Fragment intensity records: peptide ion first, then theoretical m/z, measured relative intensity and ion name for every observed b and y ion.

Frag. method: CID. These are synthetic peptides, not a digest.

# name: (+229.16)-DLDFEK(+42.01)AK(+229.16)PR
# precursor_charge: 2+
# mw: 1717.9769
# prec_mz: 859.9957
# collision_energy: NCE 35
#m/z,Relative intensity,Ion
573.308,1.000,b3
687.901,0.780,y9²⁺
1146.683,0.650,y7
724.414,0.260,b8²⁺
870.572,0.260,y5
345.197,0.180,b1
700.467,0.120,y4
1261.710,0.110,y8
1374.794,0.110,y9
849.419,0.100,b5
1447.820,0.100,b8
629.430,0.080,y3
772.940,0.080,b9²⁺
999.615,0.080,y6
1019.525,0.080,b6
1090.562,0.070,b7
458.281,0.060,b2
720.377,0.060,b4
435.790,0.050,y5²⁺
631.359,0.050,y8²⁺
272.172,0.040,y2
1544.872,0.040,b9
END

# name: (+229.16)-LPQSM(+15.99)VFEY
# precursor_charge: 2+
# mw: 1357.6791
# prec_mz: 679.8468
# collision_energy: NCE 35
#m/z,Relative intensity,Ion
901.501,1.000,b6
1048.570,0.711,b7
343.254,0.422,b1
802.433,0.333,b5
1016.439,0.267,y8
458.192,0.244,y3
919.387,0.200,y7
311.124,0.178,y2
440.307,0.156,b2
557.261,0.156,y4
568.366,0.133,b3
1177.612,0.133,b8
791.328,0.089,y6
655.398,0.044,b4
704.296,0.022,y5
END

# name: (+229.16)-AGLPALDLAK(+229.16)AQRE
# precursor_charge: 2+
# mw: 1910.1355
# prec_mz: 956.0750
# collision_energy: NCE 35
#m/z,Relative intensity,Ion
1044.636,1.000,y7
1440.837,0.910,y11
867.514,0.890,b7
882.548,0.560,b13²⁺
471.313,0.480,b3
358.229,0.260,b2
720.922,0.220,y11²⁺
860.515,0.150,y5
1159.663,0.150,y8
752.487,0.120,b6
639.403,0.110,b5
1610.943,0.110,y13
301.207,0.090,b1
805.975,0.090,y13²⁺
804.498,0.080,b12²⁺
931.552,0.080,y6
1272.747,0.080,y9
522.822,0.060,y7²⁺
777.464,0.060,y12²⁺
1051.635,0.060,b9
1343.784,0.060,y10
1408.893,0.060,b10
503.257,0.040,y4
980.598,0.040,b8
568.366,0.030,b4
704.950,0.030,b10²⁺
740.469,0.030,b11²⁺
1553.921,0.030,y12
1479.930,0.020,b11
1607.989,0.020,b12
432.220,0.010,y3
672.396,0.010,y10²⁺
END